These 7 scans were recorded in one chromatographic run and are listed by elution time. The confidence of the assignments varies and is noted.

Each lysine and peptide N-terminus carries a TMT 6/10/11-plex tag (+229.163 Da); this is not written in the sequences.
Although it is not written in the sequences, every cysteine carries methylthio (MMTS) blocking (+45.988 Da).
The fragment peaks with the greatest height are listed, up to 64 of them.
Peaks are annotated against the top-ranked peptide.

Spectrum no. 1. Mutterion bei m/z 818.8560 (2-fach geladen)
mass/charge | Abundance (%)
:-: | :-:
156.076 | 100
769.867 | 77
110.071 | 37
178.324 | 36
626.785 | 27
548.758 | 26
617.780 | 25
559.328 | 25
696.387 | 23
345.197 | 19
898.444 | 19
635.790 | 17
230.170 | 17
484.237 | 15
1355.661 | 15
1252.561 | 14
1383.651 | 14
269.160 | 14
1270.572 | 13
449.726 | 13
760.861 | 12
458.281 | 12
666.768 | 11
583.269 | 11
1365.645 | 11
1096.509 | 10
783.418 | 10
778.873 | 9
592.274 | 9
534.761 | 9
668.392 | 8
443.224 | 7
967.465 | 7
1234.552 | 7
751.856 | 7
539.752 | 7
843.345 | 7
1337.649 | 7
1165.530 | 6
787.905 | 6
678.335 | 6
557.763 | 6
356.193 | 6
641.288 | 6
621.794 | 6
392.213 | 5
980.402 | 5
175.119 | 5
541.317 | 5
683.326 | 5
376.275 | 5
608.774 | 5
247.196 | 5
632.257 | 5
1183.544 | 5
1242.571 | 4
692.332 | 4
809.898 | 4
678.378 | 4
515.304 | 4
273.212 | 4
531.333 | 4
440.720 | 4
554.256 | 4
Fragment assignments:
m/z 156.076: y1 +H
m/z 269.160: y2 +L
m/z 356.193: y3 +S
m/z 443.224: y4 +S
m/z 345.197: b1 +D
m/z 458.281: b2 +L
m/z 559.328: b3 +T
m/z 696.387: b4 +H
m/z 783.418: b5 +S
m/z 898.444: b6 +D
m/z 449.726: b6++
m/z 554.256: y5-H2O
m/z 641.288: y6-H3PO4
m/z 843.345: y8-H3PO4
m/z 980.402: y9-H3PO4
m/z 541.317: b3-H2O
m/z 678.378: b4-H2O
m/z 440.720: b6-H2O++
m/z 967.465: b7-H3PO4
m/z 484.237: b7-H3PO4++
m/z 1096.509: b8-H3PO4
m/z 548.758: b8-H3PO4++
m/z 1183.544: b9-H3PO4
m/z 592.274: b9-H3PO4++
m/z 632.257: b9-H2O++
m/z 1270.572: b10-H3PO4
m/z 635.790: b10-H3PO4++
m/z 1383.651: b11-H3PO4
m/z 692.332: b11-H3PO4++
m/z 531.333: a3
m/z 668.392: a4
m/z 769.867: parent-H3PO4++
m/z 110.071: imm H
m/z 230.170: tag ion
Shortlist:
#1 DLTHSDS[+79.9663]ESSLH - 98%
PTMs: phosphorylation on S7 | Theoretical neutral mass: 1635.6981 Da | Bonds covered: 10 of 11 | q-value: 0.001 | Cleavage: one end was not made by the enzyme | Residues whose order the peaks leave open: S7-E8

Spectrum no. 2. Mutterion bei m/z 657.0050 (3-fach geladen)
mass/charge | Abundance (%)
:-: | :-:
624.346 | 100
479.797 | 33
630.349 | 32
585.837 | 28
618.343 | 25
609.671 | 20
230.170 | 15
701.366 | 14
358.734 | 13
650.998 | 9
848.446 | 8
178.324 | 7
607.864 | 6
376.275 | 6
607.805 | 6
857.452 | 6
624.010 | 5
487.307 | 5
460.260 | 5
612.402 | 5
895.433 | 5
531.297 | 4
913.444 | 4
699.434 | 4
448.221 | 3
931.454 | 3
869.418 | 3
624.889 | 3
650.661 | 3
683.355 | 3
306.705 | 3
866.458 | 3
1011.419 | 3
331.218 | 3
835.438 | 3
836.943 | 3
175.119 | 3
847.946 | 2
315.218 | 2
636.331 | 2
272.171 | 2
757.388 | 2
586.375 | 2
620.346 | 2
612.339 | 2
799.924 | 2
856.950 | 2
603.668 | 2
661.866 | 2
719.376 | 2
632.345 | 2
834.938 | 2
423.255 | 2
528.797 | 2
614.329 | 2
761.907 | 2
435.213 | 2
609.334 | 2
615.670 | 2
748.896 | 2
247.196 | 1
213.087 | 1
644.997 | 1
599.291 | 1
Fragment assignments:
m/z 376.275: y1 +K
m/z 315.218: y3++ +PR
m/z 358.734: y4++ +S
m/z 423.255: y5++ +E
m/z 479.797: y6++ +L
m/z 585.837: y8++ +PD
m/z 331.218: b1 +T
m/z 460.260: b2 +Q[+0.9840]
m/z 531.297: b3 +A
m/z 1011.419: b7
m/z 612.402: y3-NH3
m/z 306.705: y3-NH3++
m/z 699.434: y4-NH3
m/z 528.797: y7-NH3++
m/z 620.346: y9-H2O++
m/z 614.329: b4-H3PO4
m/z 701.366: b5-H3PO4
m/z 913.444: b7-H3PO4
m/z 624.346: parent-H3PO4+++
m/z 650.998: parent-H2O+++
m/z 213.087: internal PD
m/z 230.170: tag ion
Shortlist:
#1 TQ[+0.9840]AT[+79.9663]SPDLESPRK - 60%

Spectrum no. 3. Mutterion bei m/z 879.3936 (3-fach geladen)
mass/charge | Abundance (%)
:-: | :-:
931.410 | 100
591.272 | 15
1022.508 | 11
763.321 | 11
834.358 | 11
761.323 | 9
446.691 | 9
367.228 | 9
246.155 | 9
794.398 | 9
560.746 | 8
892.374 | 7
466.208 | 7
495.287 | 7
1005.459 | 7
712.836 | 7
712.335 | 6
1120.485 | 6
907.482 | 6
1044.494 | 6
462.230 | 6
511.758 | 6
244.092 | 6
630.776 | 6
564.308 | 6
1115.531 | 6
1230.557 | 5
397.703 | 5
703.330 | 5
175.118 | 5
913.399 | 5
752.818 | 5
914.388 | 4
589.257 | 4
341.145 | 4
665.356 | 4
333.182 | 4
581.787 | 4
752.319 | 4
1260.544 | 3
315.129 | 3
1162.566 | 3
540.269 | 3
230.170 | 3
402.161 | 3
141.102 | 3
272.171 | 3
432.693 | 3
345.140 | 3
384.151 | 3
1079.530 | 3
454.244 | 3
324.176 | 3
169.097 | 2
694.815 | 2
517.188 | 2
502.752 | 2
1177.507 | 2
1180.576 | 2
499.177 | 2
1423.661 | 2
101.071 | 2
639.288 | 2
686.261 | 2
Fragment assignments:
m/z 175.118: y1 +R
m/z 246.155: y2 +A
m/z 462.230: y4 +SE
m/z 591.272: y5 +E
m/z 834.358: y8 +AGD
m/z 931.410: y9 +P
m/z 466.208: y9++
m/z 1044.494: y10 +I
m/z 1115.531: y11 +A
m/z 1230.557: y12 +D
m/z 367.228: b1 +H
m/z 495.287: b2 +Q
m/z 892.374: b5 +S[+79.9663]TE
m/z 446.691: b5++
m/z 1005.459: b6 +L
m/z 1120.485: b7 +D
m/z 560.746: b7++
m/z 1177.507: b8 +G
m/z 589.257: b8++
m/z 761.323: b11++ +TQD
m/z 345.140: y6-NH3++
m/z 913.399: y9-H2O
m/z 914.388: y9-NH3
m/z 564.308: b3-H3PO4
m/z 665.356: b4-H3PO4
m/z 333.182: b4-H3PO4++
m/z 794.398: b5-H3PO4
m/z 397.703: b5-H3PO4++
m/z 907.482: b6-H3PO4
m/z 454.244: b6-H3PO4++
m/z 1022.508: b7-H3PO4
m/z 511.758: b7-H3PO4++
m/z 1079.530: b8-H3PO4
m/z 540.269: b8-H3PO4++
m/z 1180.576: b9-H3PO4
m/z 1260.544: b9-H2O
m/z 630.776: b9-H2O++
m/z 1423.661: b11-H3PO4
m/z 712.335: b11-H3PO4++
m/z 752.319: b11-H2O++
m/z 141.102: internal PA-CO
m/z 169.097: internal PA
m/z 244.092: internal QD
m/z 315.129: internal QDA
m/z 341.145: internal PAGD
m/z 402.161: internal DGTQ
m/z 101.071: imm Q
m/z 230.170: tag ion
m/z 712.836: b11-H3PO4++ 13C
m/z 752.818: b11-H2O++ 13C
Shortlist:
#1 HQS[+79.9663]TELDGTQDAIPAGDESEAR - 85%
#2 HQST[+79.9663]ELDGTQDAIPAGDESEAR - 10%
PTMs: phosphorylation on S3 | Theoretical neutral mass: 2635.1602 Da | Bonds covered: 15 of 21 | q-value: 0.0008 | Cleavage: one end was not made by the enzyme | Residues whose order the peaks leave open: S3-E5, T9-Q10, A15-D17, S19-E20

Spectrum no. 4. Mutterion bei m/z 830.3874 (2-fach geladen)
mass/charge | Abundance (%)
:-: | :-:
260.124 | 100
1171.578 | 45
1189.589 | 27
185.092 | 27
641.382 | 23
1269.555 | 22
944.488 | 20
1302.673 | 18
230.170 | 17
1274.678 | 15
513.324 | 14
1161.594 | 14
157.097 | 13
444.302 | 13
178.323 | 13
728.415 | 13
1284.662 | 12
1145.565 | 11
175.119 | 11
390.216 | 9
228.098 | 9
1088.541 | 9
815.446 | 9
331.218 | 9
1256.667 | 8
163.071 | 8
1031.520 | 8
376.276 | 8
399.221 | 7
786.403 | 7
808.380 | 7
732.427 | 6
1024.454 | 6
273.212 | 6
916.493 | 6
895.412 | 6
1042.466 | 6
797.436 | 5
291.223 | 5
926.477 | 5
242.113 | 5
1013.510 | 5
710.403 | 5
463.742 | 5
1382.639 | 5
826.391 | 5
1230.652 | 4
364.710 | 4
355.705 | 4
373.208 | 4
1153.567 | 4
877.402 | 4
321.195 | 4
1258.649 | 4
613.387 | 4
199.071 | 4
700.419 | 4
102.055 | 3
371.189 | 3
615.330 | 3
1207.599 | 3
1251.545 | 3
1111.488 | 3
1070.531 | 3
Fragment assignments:
m/z 163.071: y2 +SG
m/z 260.124: y3 +P
m/z 373.208: y4 +L
m/z 331.218: b1 +T
m/z 444.302: b2 +L
m/z 826.391: b5 +S[+79.9663]QS
m/z 1042.466: b7 +SE
m/z 242.113: y3-H2O
m/z 513.324: b3-H3PO4
m/z 641.382: b4-H3PO4
m/z 728.415: b5-H3PO4
m/z 808.380: b5-H2O
m/z 815.446: b6-H3PO4
m/z 895.412: b6-H2O
m/z 944.488: b7-H3PO4
m/z 1024.454: b7-H2O
m/z 1031.520: b8-H3PO4
m/z 1111.488: b8-H2O
m/z 1088.541: b9-H3PO4
m/z 1189.589: b10-H3PO4
m/z 1269.555: b10-H2O
m/z 1302.673: b11-H3PO4
m/z 1382.639: b11-H2O
m/z 157.097: internal PS-CO
m/z 185.092: internal PS
m/z 399.221: internal TLPS
m/z 102.055: imm E
m/z 230.170: tag ion
Shortlist:
#1 TLS[+79.9663]QSSESGTLPSG - 99%
PTMs: phosphorylation on S3 | Theoretical neutral mass: 1658.7603 Da | Bonds covered: 7 of 13 | Cleavage: one end was not made by the enzyme | Residues whose order the peaks leave open: S3-S5, S6-E7, S8-T10, S13-G14

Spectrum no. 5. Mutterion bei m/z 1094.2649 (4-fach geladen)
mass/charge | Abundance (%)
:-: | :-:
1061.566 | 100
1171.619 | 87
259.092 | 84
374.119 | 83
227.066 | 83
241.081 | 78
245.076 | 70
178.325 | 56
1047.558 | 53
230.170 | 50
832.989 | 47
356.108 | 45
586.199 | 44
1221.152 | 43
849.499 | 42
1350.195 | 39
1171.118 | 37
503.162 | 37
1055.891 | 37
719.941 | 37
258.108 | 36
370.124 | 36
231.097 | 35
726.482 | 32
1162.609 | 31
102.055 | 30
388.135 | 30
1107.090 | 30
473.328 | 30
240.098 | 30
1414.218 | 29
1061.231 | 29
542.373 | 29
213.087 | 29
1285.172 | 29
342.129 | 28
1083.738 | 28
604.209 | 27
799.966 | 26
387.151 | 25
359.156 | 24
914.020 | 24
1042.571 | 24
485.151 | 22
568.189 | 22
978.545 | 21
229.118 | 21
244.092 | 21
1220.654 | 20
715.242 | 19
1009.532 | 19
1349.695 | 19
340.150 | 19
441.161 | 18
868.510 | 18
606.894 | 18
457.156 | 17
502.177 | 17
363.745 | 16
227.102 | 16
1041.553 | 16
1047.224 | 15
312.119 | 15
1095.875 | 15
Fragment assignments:
m/z 473.328: y2 +PK
m/z 726.482: y4 +PR
m/z 363.745: y4++
m/z 1083.738: y5 +K
m/z 542.373: y5++
m/z 606.894: y6++ +E
m/z 799.966: y9++ +QEE
m/z 849.499: y10++ +V
m/z 914.020: y11++ +E
m/z 978.545: y12++ +E
m/z 1171.619: y15++ +QEE
m/z 1162.609: y15-H2O++
m/z 102.055: imm E
m/z 230.170: tag ion
Shortlist:
#1 TEQVEEQY[+79.9663]EEEEEAQEEEEVQEEEKPRPK - 55%
#2 T[+79.9663]EQVEEQYEEEEEAQEEEEVQEEEKPRPK - 35%

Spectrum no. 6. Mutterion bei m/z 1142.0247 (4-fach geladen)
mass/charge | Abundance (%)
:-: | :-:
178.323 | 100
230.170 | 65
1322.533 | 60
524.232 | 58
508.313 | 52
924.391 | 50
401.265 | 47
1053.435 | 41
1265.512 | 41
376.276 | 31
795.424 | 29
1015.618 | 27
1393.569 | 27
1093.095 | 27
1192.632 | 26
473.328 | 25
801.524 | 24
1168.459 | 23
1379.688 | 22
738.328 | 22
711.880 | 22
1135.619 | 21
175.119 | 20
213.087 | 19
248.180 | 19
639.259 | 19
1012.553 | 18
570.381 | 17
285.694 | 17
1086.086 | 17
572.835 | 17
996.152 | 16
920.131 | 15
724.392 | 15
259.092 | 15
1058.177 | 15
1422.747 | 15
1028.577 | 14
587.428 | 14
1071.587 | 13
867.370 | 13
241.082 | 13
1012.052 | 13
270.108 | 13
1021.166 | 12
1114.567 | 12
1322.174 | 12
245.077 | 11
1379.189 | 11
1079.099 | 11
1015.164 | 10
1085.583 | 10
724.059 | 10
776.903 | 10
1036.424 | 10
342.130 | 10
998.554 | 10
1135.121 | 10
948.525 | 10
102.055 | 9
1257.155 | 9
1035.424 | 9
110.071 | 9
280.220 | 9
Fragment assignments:
m/z 175.119: y1 +R
m/z 524.232: y4 +SCL
m/z 639.259: y5 +D
m/z 738.328: y6 +V
m/z 867.370: y7 +E
m/z 924.391: y8 +G
m/z 1053.435: y9 +E
m/z 1168.459: y10 +D
m/z 1265.512: y11 +P
m/z 1322.533: y12 +G
m/z 1393.569: y13 +A
m/z 587.428: b1 +K
m/z 801.524: b3 +VD
m/z 401.265: b3++
m/z 1015.618: b5 +VD
m/z 508.313: b5++
m/z 572.835: b6++ +E
m/z 1422.747: b8 +YD
m/z 711.880: b8++
m/z 1012.052: b11++ +ENK
m/z 1085.583: b12++ +F
m/z 724.059: b12+++
m/z 1135.121: b13++ +V
m/z 1192.632: b14++ +D
m/z 795.424: b14+++
m/z 1257.155: b15++ +E
m/z 1379.189: b17++ +ED
m/z 996.152: b20+++ +GGD
m/z 1015.164: b21+++ +G
m/z 1035.424: y9-H2O
m/z 213.087: internal PD
m/z 241.082: internal EE-H2O
m/z 245.077: internal DE
m/z 259.092: internal EE
m/z 270.108: internal GPD
m/z 342.130: internal PDE
m/z 102.055: imm E
m/z 230.170: tag ion
m/z 724.392: b12+++ 13C
m/z 1012.553: b11++ 13C
m/z 1036.424: y9-H2O 13C
m/z 1086.086: b12++ 13C
m/z 1135.619: b13++ 13C
m/z 1379.688: b17++ 13C
Shortlist:
#1 KVDVDEYDENKFVDEEDGGDGQAGPDEGEVDSCLR via the M+1 peak - 95%
PTMs: only the fixed ones | Theoretical neutral mass: 4563.0786 Da | Bonds covered: 24 of 34 | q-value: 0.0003 | Residues whose order the peaks leave open: V2-D3, V4-D5, Y7-D8, E9-K11, E16-D17, G18-D20, S32-L34

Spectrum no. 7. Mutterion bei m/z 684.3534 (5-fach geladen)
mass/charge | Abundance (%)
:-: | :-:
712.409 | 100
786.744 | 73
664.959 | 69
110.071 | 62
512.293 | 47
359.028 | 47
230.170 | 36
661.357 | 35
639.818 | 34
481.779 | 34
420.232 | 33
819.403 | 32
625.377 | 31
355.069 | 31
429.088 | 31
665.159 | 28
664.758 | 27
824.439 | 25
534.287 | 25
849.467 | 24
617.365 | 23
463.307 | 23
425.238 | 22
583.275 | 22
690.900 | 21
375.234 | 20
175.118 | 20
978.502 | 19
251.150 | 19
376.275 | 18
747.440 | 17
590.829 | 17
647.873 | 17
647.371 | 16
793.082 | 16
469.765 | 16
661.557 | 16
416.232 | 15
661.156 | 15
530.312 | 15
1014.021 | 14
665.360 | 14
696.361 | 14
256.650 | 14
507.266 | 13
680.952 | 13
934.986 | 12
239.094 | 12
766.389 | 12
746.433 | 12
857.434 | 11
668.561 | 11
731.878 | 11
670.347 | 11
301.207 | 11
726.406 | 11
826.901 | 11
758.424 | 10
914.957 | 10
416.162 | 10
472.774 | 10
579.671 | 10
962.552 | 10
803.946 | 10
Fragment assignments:
m/z 175.118: y1 +R
m/z 375.234: y3 +SL
m/z 512.293: y4 +H
m/z 256.650: y4++
m/z 625.377: y5 +L
m/z 712.409: y6 +S
m/z 849.467: y7 +H
m/z 425.238: y7++
m/z 962.552: y8 +L
m/z 481.779: y8++
m/z 746.433: y11++ +KGD
m/z 803.946: y12++ +D
m/z 934.986: y14++ +CI
m/z 978.502: y15++ +S
m/z 1014.021: y16++ +A
m/z 301.207: b1 +A
m/z 583.275: b8++
m/z 639.818: b9++ +L
m/z 696.361: b10++ +L
m/z 731.878: b11++ +A
m/z 819.403: b18+++
m/z 416.232: y7-H2O++
m/z 472.774: y8-H2O++
m/z 420.232: b6-H3PO4++
m/z 469.765: b7-H3PO4++
m/z 534.287: b8-H3PO4++
m/z 590.829: b9-H3PO4++
m/z 647.371: b10-H3PO4++
m/z 726.406: b12-H3PO4++
m/z 766.389: b12-H2O++
m/z 914.957: b15-H3PO4++
m/z 664.758: parent-H3PO4^5
m/z 680.952: parent-NH3^5
m/z 251.150: internal LH
m/z 530.312: internal DKG
m/z 110.071: imm H
m/z 230.170: tag ion
m/z 647.873: b10-H3PO4++ 13C
m/z 664.959: parent-H3PO4^5 13C
m/z 665.159: parent-H3PO4^5 13C2
m/z 665.360: parent-H3PO4^5 13C3
Shortlist:
#1 APERSS[+79.9663]VQ[+0.9840]LLASCIDKGDLHSLHSLR - 90%
PTMs: phosphorylation on S6 and deamidation on Q8 | Theoretical neutral mass: 3416.7351 Da | Bonds covered: 15 of 25 | Residues whose order the peaks leave open: P2-Q8, C13-I14, K16-D18, S24-L25

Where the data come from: The biological material was derived from Mus musculus. Enzyme: trypsin. These spectra were measured on Orbitrap Fusion Lumos.